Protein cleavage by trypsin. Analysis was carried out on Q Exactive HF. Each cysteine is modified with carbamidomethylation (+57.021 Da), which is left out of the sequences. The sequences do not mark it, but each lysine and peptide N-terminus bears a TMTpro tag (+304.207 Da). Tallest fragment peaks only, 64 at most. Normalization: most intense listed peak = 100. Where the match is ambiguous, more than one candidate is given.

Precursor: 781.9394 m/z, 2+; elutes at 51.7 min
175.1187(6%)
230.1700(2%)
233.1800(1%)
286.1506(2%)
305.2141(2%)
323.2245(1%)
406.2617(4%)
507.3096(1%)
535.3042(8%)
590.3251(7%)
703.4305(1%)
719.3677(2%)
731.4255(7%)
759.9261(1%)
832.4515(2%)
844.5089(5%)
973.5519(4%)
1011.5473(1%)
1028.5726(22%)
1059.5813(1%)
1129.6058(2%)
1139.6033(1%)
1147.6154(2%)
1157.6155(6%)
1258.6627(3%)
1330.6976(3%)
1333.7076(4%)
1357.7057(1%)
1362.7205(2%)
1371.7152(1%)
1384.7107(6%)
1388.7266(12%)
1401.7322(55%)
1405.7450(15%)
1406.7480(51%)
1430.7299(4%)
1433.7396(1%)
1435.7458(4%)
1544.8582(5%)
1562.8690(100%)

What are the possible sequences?
  TEPVLESSLQR [99%]

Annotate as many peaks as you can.
175.12: y1 | 286.15: y2-NH3 | 305.21: cleaved tag | 406.26: b1 | 507.31: a2 | 535.30: b2 | 590.33: y5 | 703.43: a4 | 719.37: y6 | 731.43: b4 | 832.45: y7 | 844.51: b5 | 973.55: b6 | 1011.55: y9-NH3 | 1028.57: y9 | 1129.61: b8-H2O | 1139.60: y10-H2O | 1147.62: b8 | 1157.62: y10 | 1562.87: precursor

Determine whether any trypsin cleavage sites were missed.
None were missed.

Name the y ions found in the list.
y1, y5, y6, y7, y9 and y10.

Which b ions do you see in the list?
b1, b2, b4, b5, b6 and b8.